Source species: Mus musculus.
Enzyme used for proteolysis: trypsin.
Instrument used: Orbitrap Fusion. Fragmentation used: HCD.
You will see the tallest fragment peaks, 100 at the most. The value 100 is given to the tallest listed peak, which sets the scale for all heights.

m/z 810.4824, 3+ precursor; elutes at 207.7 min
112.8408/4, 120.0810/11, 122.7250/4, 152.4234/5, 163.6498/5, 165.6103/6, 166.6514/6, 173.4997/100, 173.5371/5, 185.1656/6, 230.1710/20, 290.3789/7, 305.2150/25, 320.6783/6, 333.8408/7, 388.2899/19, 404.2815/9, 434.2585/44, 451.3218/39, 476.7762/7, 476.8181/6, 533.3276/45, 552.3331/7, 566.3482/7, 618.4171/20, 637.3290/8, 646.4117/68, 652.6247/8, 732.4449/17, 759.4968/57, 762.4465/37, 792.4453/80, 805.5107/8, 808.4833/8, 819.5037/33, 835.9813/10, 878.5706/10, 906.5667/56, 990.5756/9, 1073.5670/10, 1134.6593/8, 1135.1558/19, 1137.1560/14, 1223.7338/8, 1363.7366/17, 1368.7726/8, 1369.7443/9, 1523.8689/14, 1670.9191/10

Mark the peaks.
120.0810 immonium F; 305.2150 cleaved tag; 434.2585 b1+; 451.3218 y1+; 533.3276 b2+; 566.3482 y2+; 618.4171 a3+; 646.4117 b3+; 732.4449 int. PAMK[TMTpro]; 759.4968 b4+; 762.4465 y8++; 792.4453 y4+; 819.5037 b9++; 835.9813 y9++; 878.5706 a5+; 906.5667 b5+; 1523.8689 y8+

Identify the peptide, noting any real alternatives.
1. [TMTpro]-EVLLFPAMK[TMTpro]PEDK[TMTpro], probability 0.99

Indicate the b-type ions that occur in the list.
b1, b2, b3, b4, b5 and b9.